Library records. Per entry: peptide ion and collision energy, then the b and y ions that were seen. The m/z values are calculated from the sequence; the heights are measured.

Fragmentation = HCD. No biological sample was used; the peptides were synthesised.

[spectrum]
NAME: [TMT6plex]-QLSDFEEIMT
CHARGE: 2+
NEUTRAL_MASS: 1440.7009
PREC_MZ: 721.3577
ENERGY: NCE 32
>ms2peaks
m/z = 120.07 RelativeIntensity = 1 ion = y1+
m/z = 251.11 RelativeIntensity = 19 ion = y2+
m/z = 358.23 RelativeIntensity = 6 ion = b1+
m/z = 471.31 RelativeIntensity = 7 ion = b2+
m/z = 558.34 RelativeIntensity = 7 ion = b3+
m/z = 673.37 RelativeIntensity = 38 ion = b4+
m/z = 820.44 RelativeIntensity = 28 ion = b5+
m/z = 949.48 RelativeIntensity = 33 ion = b6+
m/z = 1078.53 RelativeIntensity = 100 ion = b7+
m/z = 1191.61 RelativeIntensity = 21 ion = b8+

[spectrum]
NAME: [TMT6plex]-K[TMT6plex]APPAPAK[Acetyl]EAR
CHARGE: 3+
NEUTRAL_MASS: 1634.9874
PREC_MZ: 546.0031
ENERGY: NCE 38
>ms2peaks
m/z = 175.12 RelativeIntensity = 31 ion = y1+
m/z = 246.16 RelativeIntensity = 51 ion = y2+
m/z = 294.22 RelativeIntensity = 40 ion = b1++
m/z = 329.74 RelativeIntensity = 100 ion = b2++
m/z = 357.20 RelativeIntensity = 18 ion = y6++
m/z = 375.20 RelativeIntensity = 2 ion = y3+
m/z = 378.26 RelativeIntensity = 47 ion = b3++
m/z = 392.72 RelativeIntensity = 3 ion = y7++
m/z = 426.79 RelativeIntensity = 4 ion = b4++
m/z = 441.25 RelativeIntensity = 5 ion = y8++
m/z = 462.31 RelativeIntensity = 59 ion = b5++
m/z = 489.77 RelativeIntensity = 28 ion = y9++
m/z = 510.83 RelativeIntensity = 4 ion = b6++
m/z = 525.29 RelativeIntensity = 15 ion = y10++
m/z = 545.30 RelativeIntensity = 9 ion = y4+
m/z = 587.43 RelativeIntensity = 30 ion = b1+
m/z = 616.34 RelativeIntensity = 7 ion = y5+
m/z = 631.41 RelativeIntensity = 20 ion = b8++
m/z = 658.47 RelativeIntensity = 26 ion = b2+
m/z = 695.93 RelativeIntensity = 28 ion = b9++
m/z = 713.39 RelativeIntensity = 59 ion = y6+
m/z = 731.45 RelativeIntensity = 5 ion = b10++
m/z = 784.43 RelativeIntensity = 14 ion = y7+
m/z = 881.48 RelativeIntensity = 50 ion = y8+
m/z = 923.61 RelativeIntensity = 9 ion = b5+
m/z = 978.54 RelativeIntensity = 51 ion = y9+
m/z = 1049.57 RelativeIntensity = 15 ion = y10+

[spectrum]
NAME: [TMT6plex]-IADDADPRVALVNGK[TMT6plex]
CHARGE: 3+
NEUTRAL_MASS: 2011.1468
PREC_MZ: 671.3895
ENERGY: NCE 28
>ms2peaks
m/z = 343.25 RelativeIntensity = 1 ion = b1+
m/z = 529.32 RelativeIntensity = 2 ion = b3+
m/z = 591.88 RelativeIntensity = 100 ion = y9++
m/z = 644.35 RelativeIntensity = 2 ion = b4+
m/z = 649.39 RelativeIntensity = 1 ion = y10++
m/z = 830.41 RelativeIntensity = 28 ion = b6+

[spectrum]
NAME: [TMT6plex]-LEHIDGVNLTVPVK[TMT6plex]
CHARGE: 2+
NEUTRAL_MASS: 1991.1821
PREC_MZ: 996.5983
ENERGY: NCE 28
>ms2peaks
m/z = 343.25 RelativeIntensity = 6 ion = b1+
m/z = 376.28 RelativeIntensity = 22 ion = y1+
m/z = 472.30 RelativeIntensity = 15 ion = b2+
m/z = 475.34 RelativeIntensity = 1 ion = y2+
m/z = 554.30 RelativeIntensity = 2 ion = b8++
m/z = 572.40 RelativeIntensity = 100 ion = y3+
m/z = 609.36 RelativeIntensity = 13 ion = b3+
m/z = 610.85 RelativeIntensity = 2 ion = b9++
m/z = 661.37 RelativeIntensity = 2 ion = b10++
m/z = 671.47 RelativeIntensity = 10 ion = y4+
m/z = 722.44 RelativeIntensity = 15 ion = b4+
m/z = 760.95 RelativeIntensity = 3 ion = y12++
m/z = 772.51 RelativeIntensity = 9 ion = y5+
m/z = 825.47 RelativeIntensity = 3 ion = y13++
m/z = 837.47 RelativeIntensity = 36 ion = b5+
m/z = 885.60 RelativeIntensity = 4 ion = y6+
m/z = 894.49 RelativeIntensity = 3 ion = b6+
m/z = 993.56 RelativeIntensity = 12 ion = b7+
m/z = 999.64 RelativeIntensity = 11 ion = y7+
m/z = 1098.71 RelativeIntensity = 1 ion = y8+
m/z = 1107.60 RelativeIntensity = 5 ion = b8+
m/z = 1155.73 RelativeIntensity = 21 ion = y9+
m/z = 1220.68 RelativeIntensity = 5 ion = b9+
m/z = 1270.76 RelativeIntensity = 9 ion = y10+
m/z = 1321.73 RelativeIntensity = 6 ion = b10+
m/z = 1383.84 RelativeIntensity = 4 ion = y11+
m/z = 1420.80 RelativeIntensity = 20 ion = b11+
m/z = 1520.90 RelativeIntensity = 4 ion = y12+
m/z = 1616.92 RelativeIntensity = 3 ion = b13+
m/z = 1649.94 RelativeIntensity = 1 ion = y13+

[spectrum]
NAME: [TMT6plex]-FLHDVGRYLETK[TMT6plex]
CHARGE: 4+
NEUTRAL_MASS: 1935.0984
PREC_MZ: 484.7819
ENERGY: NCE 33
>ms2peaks
m/z = 239.17 RelativeIntensity = 2 ion = y2++
m/z = 314.19 RelativeIntensity = 32 ion = b3++
m/z = 352.20 RelativeIntensity = 4 ion = b7+++
m/z = 371.71 RelativeIntensity = 54 ion = b4++
m/z = 376.28 RelativeIntensity = 13 ion = y1+
m/z = 377.24 RelativeIntensity = 24 ion = b1+
m/z = 406.56 RelativeIntensity = 2 ion = b8+++
m/z = 421.24 RelativeIntensity = 3 ion = b5++
m/z = 444.25 RelativeIntensity = 4 ion = b9+++
m/z = 477.32 RelativeIntensity = 20 ion = y2+
m/z = 482.93 RelativeIntensity = 21 ion = y10+++
m/z = 487.27 RelativeIntensity = 10 ion = b10+++
m/z = 490.32 RelativeIntensity = 82 ion = b2+
m/z = 520.95 RelativeIntensity = 3 ion = b11+++
m/z = 527.80 RelativeIntensity = 1 ion = b7++
m/z = 548.32 RelativeIntensity = 36 ion = y7++
m/z = 597.86 RelativeIntensity = 63 ion = y8++
m/z = 606.37 RelativeIntensity = 8 ion = y3+
m/z = 609.34 RelativeIntensity = 2 ion = b8++
m/z = 627.38 RelativeIntensity = 2 ion = b3+
m/z = 655.37 RelativeIntensity = 100 ion = y9++
m/z = 665.88 RelativeIntensity = 2 ion = b9++
m/z = 719.45 RelativeIntensity = 1 ion = y4+
m/z = 723.90 RelativeIntensity = 4 ion = y10++
m/z = 730.40 RelativeIntensity = 4 ion = b10++
m/z = 742.41 RelativeIntensity = 2 ion = b4+
m/z = 780.92 RelativeIntensity = 1 ion = b11++
m/z = 882.51 RelativeIntensity = 2 ion = y5+

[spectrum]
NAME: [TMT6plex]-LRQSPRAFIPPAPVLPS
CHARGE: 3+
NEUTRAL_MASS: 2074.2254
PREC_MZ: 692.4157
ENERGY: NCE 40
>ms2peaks
m/z = 203.10 RelativeIntensity = 100 ion = y2+
m/z = 316.19 RelativeIntensity = 7 ion = y3+
m/z = 343.25 RelativeIntensity = 3 ion = b1+
m/z = 484.30 RelativeIntensity = 3 ion = b6++
m/z = 499.36 RelativeIntensity = 3 ion = b2+
m/z = 519.82 RelativeIntensity = 2 ion = b7++
m/z = 593.36 RelativeIntensity = 8 ion = b8++
m/z = 649.90 RelativeIntensity = 22 ion = b9++
m/z = 698.42 RelativeIntensity = 7 ion = b10++
m/z = 714.45 RelativeIntensity = 1 ion = b4+
m/z = 746.95 RelativeIntensity = 11 ion = b11++
m/z = 782.47 RelativeIntensity = 60 ion = b12++
m/z = 831.00 RelativeIntensity = 15 ion = b13++
m/z = 880.53 RelativeIntensity = 15 ion = b14++
m/z = 937.07 RelativeIntensity = 1 ion = b15++

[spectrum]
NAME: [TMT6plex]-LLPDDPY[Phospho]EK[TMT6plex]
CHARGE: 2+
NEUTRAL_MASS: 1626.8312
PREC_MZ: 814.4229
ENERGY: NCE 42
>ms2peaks
m/z = 343.25 RelativeIntensity = 100 ion = b1+
m/z = 376.28 RelativeIntensity = 24 ion = y1+
m/z = 423.20 RelativeIntensity = 4 ion = y4++
m/z = 456.34 RelativeIntensity = 36 ion = b2+
m/z = 505.32 RelativeIntensity = 10 ion = y2+
m/z = 668.42 RelativeIntensity = 6 ion = b4+
m/z = 748.35 RelativeIntensity = 3 ion = y3+
m/z = 783.45 RelativeIntensity = 12 ion = b5+
m/z = 845.40 RelativeIntensity = 28 ion = y4+
m/z = 960.43 RelativeIntensity = 2 ion = y5+
m/z = 1172.51 RelativeIntensity = 2 ion = y7+

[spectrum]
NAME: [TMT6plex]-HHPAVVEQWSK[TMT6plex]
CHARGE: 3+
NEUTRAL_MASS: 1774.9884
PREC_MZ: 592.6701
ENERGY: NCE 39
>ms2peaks
m/z = 252.65 RelativeIntensity = 19 ion = b2++
m/z = 301.17 RelativeIntensity = 20 ion = b3++
m/z = 336.69 RelativeIntensity = 100 ion = b4++
m/z = 367.23 RelativeIntensity = 32 ion = b1+
m/z = 376.28 RelativeIntensity = 21 ion = y1+
m/z = 386.23 RelativeIntensity = 46 ion = b5++
m/z = 435.76 RelativeIntensity = 10 ion = b6++
m/z = 463.31 RelativeIntensity = 51 ion = y2+
m/z = 500.28 RelativeIntensity = 7 ion = b7++
m/z = 503.28 RelativeIntensity = 3 ion = y6++
m/z = 504.29 RelativeIntensity = 63 ion = b2+
m/z = 564.31 RelativeIntensity = 2 ion = b8++
m/z = 649.39 RelativeIntensity = 24 ion = y3+
m/z = 672.38 RelativeIntensity = 5 ion = b4+
m/z = 771.45 RelativeIntensity = 5 ion = b5+
m/z = 777.45 RelativeIntensity = 9 ion = y4+
m/z = 870.51 RelativeIntensity = 2 ion = b6+
m/z = 906.49 RelativeIntensity = 8 ion = y5+
m/z = 999.56 RelativeIntensity = 2 ion = b7+
m/z = 1005.56 RelativeIntensity = 4 ion = y6+
m/z = 1104.63 RelativeIntensity = 1 ion = y7+

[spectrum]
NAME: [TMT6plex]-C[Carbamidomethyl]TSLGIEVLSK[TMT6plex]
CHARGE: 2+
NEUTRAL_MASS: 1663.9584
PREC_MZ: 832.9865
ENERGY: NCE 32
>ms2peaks
m/z = 376.28 RelativeIntensity = 100 ion = y1+
m/z = 390.20 RelativeIntensity = 50 ion = b1+
m/z = 463.31 RelativeIntensity = 67 ion = y2+
m/z = 491.25 RelativeIntensity = 33 ion = b2+
m/z = 576.39 RelativeIntensity = 67 ion = y3+
m/z = 578.28 RelativeIntensity = 50 ion = b3+
m/z = 675.46 RelativeIntensity = 50 ion = y4+
m/z = 691.36 RelativeIntensity = 50 ion = b4+
m/z = 748.39 RelativeIntensity = 50 ion = b5+
m/z = 804.50 RelativeIntensity = 83 ion = y5+
m/z = 861.47 RelativeIntensity = 50 ion = b6+
m/z = 917.59 RelativeIntensity = 17 ion = y6+
m/z = 974.61 RelativeIntensity = 67 ion = y7+
m/z = 990.51 RelativeIntensity = 67 ion = b7+
m/z = 1087.69 RelativeIntensity = 17 ion = y8+
m/z = 1089.58 RelativeIntensity = 50 ion = b8+
m/z = 1174.72 RelativeIntensity = 33 ion = y9+
m/z = 1202.67 RelativeIntensity = 33 ion = b9+
m/z = 1275.77 RelativeIntensity = 33 ion = y10+
m/z = 1289.70 RelativeIntensity = 17 ion = b10+

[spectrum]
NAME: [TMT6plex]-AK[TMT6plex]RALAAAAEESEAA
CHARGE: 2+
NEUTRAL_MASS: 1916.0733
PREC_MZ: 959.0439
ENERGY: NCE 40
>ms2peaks
m/z = 161.09 RelativeIntensity = 24 ion = y2+
m/z = 301.21 RelativeIntensity = 25 ion = b1+
m/z = 570.88 RelativeIntensity = 49 ion = b7++
m/z = 606.40 RelativeIntensity = 70 ion = b8++
m/z = 641.92 RelativeIntensity = 52 ion = b9++
m/z = 706.44 RelativeIntensity = 100 ion = b10++
m/z = 770.96 RelativeIntensity = 92 ion = b11++
m/z = 814.48 RelativeIntensity = 45 ion = b12++
m/z = 879.00 RelativeIntensity = 40 ion = b13++
m/z = 914.52 RelativeIntensity = 9 ion = b14++
m/z = 1211.80 RelativeIntensity = 9 ion = b8+

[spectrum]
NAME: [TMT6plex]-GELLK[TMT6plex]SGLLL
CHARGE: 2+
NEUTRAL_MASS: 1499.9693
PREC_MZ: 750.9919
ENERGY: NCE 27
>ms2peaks
m/z = 245.19 RelativeIntensity = 2 ion = y2+
m/z = 287.19 RelativeIntensity = 2 ion = b1+
m/z = 416.23 RelativeIntensity = 7 ion = b2+
m/z = 500.33 RelativeIntensity = 14 ion = b5++
m/z = 529.32 RelativeIntensity = 4 ion = b3+
m/z = 543.85 RelativeIntensity = 11 ion = b6++
m/z = 572.36 RelativeIntensity = 6 ion = b7++
m/z = 628.90 RelativeIntensity = 62 ion = b8++
m/z = 642.40 RelativeIntensity = 5 ion = b4+
m/z = 685.44 RelativeIntensity = 100 ion = b9++
m/z = 859.58 RelativeIntensity = 5 ion = y6+
m/z = 972.67 RelativeIntensity = 2 ion = y7+
m/z = 999.66 RelativeIntensity = 3 ion = b5+
m/z = 1085.75 RelativeIntensity = 5 ion = y8+

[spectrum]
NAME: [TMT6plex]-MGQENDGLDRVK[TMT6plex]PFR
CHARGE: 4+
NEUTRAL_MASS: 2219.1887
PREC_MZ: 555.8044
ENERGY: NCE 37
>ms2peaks
m/z = 175.12 RelativeIntensity = 14 ion = y1+
m/z = 344.56 RelativeIntensity = 23 ion = y6+++
m/z = 361.21 RelativeIntensity = 8 ion = b1+
m/z = 388.75 RelativeIntensity = 4 ion = y4++
m/z = 418.23 RelativeIntensity = 7 ion = b2+
m/z = 419.24 RelativeIntensity = 6 ion = y3+
m/z = 438.29 RelativeIntensity = 6 ion = y5++
m/z = 439.60 RelativeIntensity = 100 ion = y9+++
m/z = 477.95 RelativeIntensity = 2 ion = y10+++
m/z = 515.96 RelativeIntensity = 7 ion = y11+++
m/z = 546.29 RelativeIntensity = 11 ion = b3+
m/z = 558.98 RelativeIntensity = 1 ion = y12+++
m/z = 573.85 RelativeIntensity = 1 ion = y7++
m/z = 601.33 RelativeIntensity = 2 ion = b12+++
m/z = 601.66 RelativeIntensity = 2 ion = y13+++
m/z = 620.67 RelativeIntensity = 3 ion = y14+++
m/z = 658.90 RelativeIntensity = 6 ion = y9++
m/z = 675.33 RelativeIntensity = 5 ion = b4+
m/z = 682.70 RelativeIntensity = 5 ion = b14+++
m/z = 716.42 RelativeIntensity = 2 ion = y10++
m/z = 773.44 RelativeIntensity = 2 ion = y11++
m/z = 837.96 RelativeIntensity = 1 ion = y12++
m/z = 904.40 RelativeIntensity = 9 ion = b6+
m/z = 930.50 RelativeIntensity = 3 ion = y14++

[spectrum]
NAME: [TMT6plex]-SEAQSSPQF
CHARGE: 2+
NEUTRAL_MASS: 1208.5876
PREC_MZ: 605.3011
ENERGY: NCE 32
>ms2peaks
m/z = 166.09 RelativeIntensity = 5 ion = y1+
m/z = 294.14 RelativeIntensity = 5 ion = y2+
m/z = 391.20 RelativeIntensity = 49 ion = y3+
m/z = 446.24 RelativeIntensity = 8 ion = b2+
m/z = 517.28 RelativeIntensity = 16 ion = b3+
m/z = 645.34 RelativeIntensity = 32 ion = b4+
m/z = 732.37 RelativeIntensity = 38 ion = b5+
m/z = 819.40 RelativeIntensity = 100 ion = b6+
m/z = 1044.52 RelativeIntensity = 7 ion = b8+

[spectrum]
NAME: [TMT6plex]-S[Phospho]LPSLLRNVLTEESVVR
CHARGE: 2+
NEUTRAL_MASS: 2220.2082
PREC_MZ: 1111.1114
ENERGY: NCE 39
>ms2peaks
m/z = 175.12 RelativeIntensity = 100 ion = y1+
m/z = 274.19 RelativeIntensity = 11 ion = y2+
m/z = 373.26 RelativeIntensity = 7 ion = y3+
m/z = 397.17 RelativeIntensity = 3 ion = b1+
m/z = 460.29 RelativeIntensity = 61 ion = y4+
m/z = 516.29 RelativeIntensity = 3 ion = y9++
m/z = 589.33 RelativeIntensity = 35 ion = y5+
m/z = 651.36 RelativeIntensity = 3 ion = y11++
m/z = 707.90 RelativeIntensity = 3 ion = y12++
m/z = 718.37 RelativeIntensity = 8 ion = y6+
m/z = 764.45 RelativeIntensity = 8 ion = y13++
m/z = 819.42 RelativeIntensity = 8 ion = y7+
m/z = 856.49 RelativeIntensity = 24 ion = y15++
m/z = 913.03 RelativeIntensity = 12 ion = y16++
m/z = 932.50 RelativeIntensity = 10 ion = y8+
m/z = 1031.57 RelativeIntensity = 14 ion = y9+
m/z = 1145.62 RelativeIntensity = 15 ion = y10+